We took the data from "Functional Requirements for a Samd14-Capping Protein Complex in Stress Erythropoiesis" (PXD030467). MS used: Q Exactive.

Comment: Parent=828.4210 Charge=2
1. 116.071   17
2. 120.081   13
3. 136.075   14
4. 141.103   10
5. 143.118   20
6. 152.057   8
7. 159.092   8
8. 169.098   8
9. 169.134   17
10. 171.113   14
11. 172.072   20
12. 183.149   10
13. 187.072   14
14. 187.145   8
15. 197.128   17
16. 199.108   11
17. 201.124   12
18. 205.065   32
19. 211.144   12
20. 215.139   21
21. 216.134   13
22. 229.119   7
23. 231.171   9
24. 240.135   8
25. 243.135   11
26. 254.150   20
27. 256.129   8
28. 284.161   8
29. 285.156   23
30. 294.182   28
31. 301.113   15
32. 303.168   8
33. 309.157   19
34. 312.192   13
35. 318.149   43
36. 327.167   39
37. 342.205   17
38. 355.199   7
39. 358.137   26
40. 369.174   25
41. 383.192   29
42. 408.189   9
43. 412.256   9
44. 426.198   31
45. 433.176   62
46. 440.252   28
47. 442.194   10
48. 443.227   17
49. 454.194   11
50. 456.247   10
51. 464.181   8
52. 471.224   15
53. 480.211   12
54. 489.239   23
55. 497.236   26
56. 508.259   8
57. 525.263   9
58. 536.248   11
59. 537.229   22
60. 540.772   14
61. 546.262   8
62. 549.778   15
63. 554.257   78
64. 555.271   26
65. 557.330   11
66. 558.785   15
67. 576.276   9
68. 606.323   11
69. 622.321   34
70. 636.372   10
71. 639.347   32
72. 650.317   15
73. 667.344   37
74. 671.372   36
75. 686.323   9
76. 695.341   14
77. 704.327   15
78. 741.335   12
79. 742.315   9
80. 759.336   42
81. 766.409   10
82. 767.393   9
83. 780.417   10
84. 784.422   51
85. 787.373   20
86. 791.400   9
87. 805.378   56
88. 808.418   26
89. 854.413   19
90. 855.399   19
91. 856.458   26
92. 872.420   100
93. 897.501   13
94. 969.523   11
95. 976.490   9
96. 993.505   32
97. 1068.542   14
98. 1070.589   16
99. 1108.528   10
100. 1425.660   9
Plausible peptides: unknown
Observed mass: 1654.827 Da